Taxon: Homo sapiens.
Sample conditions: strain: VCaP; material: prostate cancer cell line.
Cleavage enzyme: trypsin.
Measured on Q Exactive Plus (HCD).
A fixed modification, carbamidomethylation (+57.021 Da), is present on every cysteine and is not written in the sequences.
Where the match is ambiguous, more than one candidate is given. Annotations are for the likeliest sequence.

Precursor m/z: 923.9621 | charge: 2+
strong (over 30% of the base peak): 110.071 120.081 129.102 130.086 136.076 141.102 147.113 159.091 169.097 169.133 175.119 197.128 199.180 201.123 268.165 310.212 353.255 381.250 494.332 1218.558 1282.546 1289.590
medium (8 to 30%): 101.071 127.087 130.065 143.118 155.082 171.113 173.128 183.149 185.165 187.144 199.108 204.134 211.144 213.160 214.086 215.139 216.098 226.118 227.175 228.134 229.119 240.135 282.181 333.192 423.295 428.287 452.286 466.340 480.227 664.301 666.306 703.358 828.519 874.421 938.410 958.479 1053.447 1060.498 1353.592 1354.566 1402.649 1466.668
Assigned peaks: 147.113 -> y1 +K, 333.192 -> y2 +W, 480.227 -> y3 +M(+15.99), 666.306 -> y4 +W, 938.410 -> y7 +GNT, 1053.447 -> y8 +D, 1282.546 -> y11 +GTA, 1353.592 -> y12 +A, 1466.668 -> y13 +L, 169.097 -> b2 +AP, 268.165 -> b3 +V, 381.250 -> b4 +L, 494.332 -> b5 +L, 129.102 -> y1-H2O, 130.086 -> y1-NH3, 703.358 -> y5-CH4SO, 874.421 -> y7-CH4SO, 1218.558 -> y11-CH4SO, 1289.590 -> y12-CH4SO, 141.102 -> a2, 353.255 -> a4, 466.340 -> a5, 310.212 -> int(PVL), 423.295 -> int(PVLL), 159.091 -> W immonium
Best hit: APVLLAGTADGNTWM(+15.99)WK
Match probability: 0.99
Not ruled out: none found
Elemental formula: C84H127N21O24S | Monoisotopic mass: 1845.9084 Da | Mass error: +0.7 ppm | Bond coverage: 11 of 16 | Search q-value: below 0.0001 | Protein: Angio-associated migratory cell protein (AAMP, Q13685) | Measured neutral mass: 1845.910 Da